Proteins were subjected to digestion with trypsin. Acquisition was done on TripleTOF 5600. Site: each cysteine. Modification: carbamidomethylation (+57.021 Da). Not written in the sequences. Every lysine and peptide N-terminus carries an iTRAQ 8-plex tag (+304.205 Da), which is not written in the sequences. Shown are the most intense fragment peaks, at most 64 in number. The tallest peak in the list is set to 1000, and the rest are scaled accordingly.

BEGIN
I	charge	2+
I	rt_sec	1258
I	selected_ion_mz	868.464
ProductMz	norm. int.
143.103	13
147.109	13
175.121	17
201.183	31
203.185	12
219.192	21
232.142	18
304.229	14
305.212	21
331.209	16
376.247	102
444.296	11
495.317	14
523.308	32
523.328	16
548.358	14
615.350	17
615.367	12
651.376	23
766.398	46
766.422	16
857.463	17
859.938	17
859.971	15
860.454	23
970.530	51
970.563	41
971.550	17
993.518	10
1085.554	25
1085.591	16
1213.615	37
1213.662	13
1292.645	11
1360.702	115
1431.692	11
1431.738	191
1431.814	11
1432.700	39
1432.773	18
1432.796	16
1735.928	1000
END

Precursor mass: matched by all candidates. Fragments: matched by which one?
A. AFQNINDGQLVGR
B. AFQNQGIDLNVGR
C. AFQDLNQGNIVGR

Candidate C. Matched b and y ions by option: 11 for A, 9 for B and 16 for C.

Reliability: near certain
Marked peaks: 1735.928 precursor+, 1360.702 y12+, 376.247 b1+, 970.530 y9+, 766.398 b4+, 1213.615 y11+, 1085.554 y10+, 651.376 b3+, 305.212 whole tag, 232.142 y2+, 175.121 y1+, 857.463 y8+, 615.350 y6+, 523.328 b2+, 331.209 y3+, 859.971 precursor-NH3++, 495.317 a2+, 1292.645 b9+, 444.296 y4+, 993.518 b6+